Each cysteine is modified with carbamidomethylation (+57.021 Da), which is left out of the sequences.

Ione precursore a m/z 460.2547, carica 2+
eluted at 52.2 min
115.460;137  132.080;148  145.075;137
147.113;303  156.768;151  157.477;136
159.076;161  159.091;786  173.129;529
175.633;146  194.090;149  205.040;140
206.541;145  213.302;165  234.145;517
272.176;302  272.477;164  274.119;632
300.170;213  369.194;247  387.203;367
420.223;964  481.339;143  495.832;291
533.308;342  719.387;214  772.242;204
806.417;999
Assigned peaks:
806.417  y6
420.223  y3
159.091  imm(W)
274.119  internal SW
173.129  a2
234.145  y2
387.203  b3
533.308  y4
147.113  y1
272.176  internal WI-CO
369.194  b3-H2O
719.387  y5
300.170  internal WI
Rank 1: ISWIWSK (99%)
Modifications: none
Precursor mass error: -1.6 ppm
Intensity explained: 73%
Bonds covered: 6 of 6
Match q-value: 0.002
Neutral mass: 918.495 Da

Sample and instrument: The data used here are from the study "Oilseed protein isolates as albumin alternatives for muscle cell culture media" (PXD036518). Conditions of this sample: organism: Brassica napus; material: rapeseed protein isolate; extract: alkaline extraction, acid precipitation, soluble at pH 7.2, ultrafiltration 3 kDa. Proteins were subjected to digestion with trypsin. Note that the data were acquired on Orbitrap Exploris 480 with HCD fragmentation.